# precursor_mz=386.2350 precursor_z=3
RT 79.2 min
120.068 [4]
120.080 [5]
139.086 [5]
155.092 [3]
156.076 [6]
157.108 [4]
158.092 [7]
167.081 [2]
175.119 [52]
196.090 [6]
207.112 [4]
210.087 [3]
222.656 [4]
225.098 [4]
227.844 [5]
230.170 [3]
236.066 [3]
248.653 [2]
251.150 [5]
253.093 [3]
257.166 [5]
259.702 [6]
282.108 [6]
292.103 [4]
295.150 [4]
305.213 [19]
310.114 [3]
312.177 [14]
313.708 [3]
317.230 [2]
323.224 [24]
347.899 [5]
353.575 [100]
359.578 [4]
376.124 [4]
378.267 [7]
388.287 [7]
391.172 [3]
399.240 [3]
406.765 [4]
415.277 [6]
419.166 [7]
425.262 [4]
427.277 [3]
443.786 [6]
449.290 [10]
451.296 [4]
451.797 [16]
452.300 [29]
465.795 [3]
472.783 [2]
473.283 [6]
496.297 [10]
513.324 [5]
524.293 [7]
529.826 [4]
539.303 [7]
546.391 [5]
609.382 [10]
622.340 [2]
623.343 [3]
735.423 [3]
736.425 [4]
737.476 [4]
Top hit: [TMTpro]-WGLALHR
Confidence: secure
Mods: a TMTpro tag on the N-terminus; Molecular formula: C48[13C]7H86N14[15N]2O11; Cleavages seen: 5 of 6; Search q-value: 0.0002; From protein: Transforming growth factor-beta receptor type 3-like protein (TGFBR3L, H3BV60); Observed mass: 1155.683 Da; Order taken from the database: W1-G2
Ion assignments: 157.108 (y1-H2O), 158.092 (y1-NH3), 175.119 (y1), 248.653 (y4^2+), 295.150 (y2-NH3), 305.213 (cleaved tag), 312.177 (y2), 425.262 (y3), 496.297 (y4), 609.382 (y5)

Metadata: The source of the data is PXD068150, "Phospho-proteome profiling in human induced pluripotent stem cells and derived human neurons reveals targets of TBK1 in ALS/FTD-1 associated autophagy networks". Source species: Homo sapiens. Experimental condition: method: TMTpro 18-plex, Orbitrap HCD MS2. Cleavage enzyme: trypsin. Ion dissociation was performed by HCD.